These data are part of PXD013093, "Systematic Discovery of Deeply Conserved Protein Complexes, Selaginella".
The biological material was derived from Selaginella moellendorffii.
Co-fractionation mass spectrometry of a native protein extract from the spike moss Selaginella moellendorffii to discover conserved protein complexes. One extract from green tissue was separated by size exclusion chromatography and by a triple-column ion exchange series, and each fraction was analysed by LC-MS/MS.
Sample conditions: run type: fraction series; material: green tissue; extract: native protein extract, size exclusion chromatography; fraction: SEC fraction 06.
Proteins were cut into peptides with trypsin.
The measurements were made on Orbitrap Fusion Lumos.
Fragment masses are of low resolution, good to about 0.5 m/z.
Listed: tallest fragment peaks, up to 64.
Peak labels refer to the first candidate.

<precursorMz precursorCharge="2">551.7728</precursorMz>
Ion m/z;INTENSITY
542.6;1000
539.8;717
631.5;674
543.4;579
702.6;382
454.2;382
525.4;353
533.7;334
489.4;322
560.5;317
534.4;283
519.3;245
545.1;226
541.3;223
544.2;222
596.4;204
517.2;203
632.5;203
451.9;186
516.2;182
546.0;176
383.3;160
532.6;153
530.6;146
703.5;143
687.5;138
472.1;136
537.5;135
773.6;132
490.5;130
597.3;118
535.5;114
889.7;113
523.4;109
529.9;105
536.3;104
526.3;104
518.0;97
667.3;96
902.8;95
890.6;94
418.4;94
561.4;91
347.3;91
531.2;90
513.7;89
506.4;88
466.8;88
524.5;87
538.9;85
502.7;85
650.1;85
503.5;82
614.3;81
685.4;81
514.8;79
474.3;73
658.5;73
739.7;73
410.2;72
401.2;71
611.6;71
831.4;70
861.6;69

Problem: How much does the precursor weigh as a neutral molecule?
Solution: Applying (m/z − 1.00728) × 2 yields 1101.531 Da.

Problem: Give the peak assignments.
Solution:
* 347.3 = y3 +AEK
* 418.4 = y4 +A
* 489.4 = y5 +A
* 560.5 = y6 +A
* 631.5 = y7 +A
* 702.6 = y8 +A
* 773.6 = y9 +A
* 451.9 = y10++ +E
* 401.2 = b4
* 614.3 = b7 +AAA
* 685.4 = b8 +A
* 383.3 = b4-H2O
* 525.4 = b6-H2O
* 596.4 = b7-H2O
* 542.6 = prec-H2O++
* 490.5 = y5 M+1
* 526.3 = b6-H2O M+1
* 561.4 = y6 M+1
* 632.5 = y7 M+1
* 703.5 = y8 M+1

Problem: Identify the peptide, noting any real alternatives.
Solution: EAEAAAAAAAEK - 99%

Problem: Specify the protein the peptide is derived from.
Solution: Uncharacterized protein (SELMODRAFT_419802, D8SAL4), residues 97 to 108; the same sequence is also encoded elsewhere (other genes: 1).

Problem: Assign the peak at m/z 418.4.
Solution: What appears at m/z 418.4 is y4, namely the last 4 residues (AAEK), charge 1+.

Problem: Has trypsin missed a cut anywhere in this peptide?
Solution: No missed sites.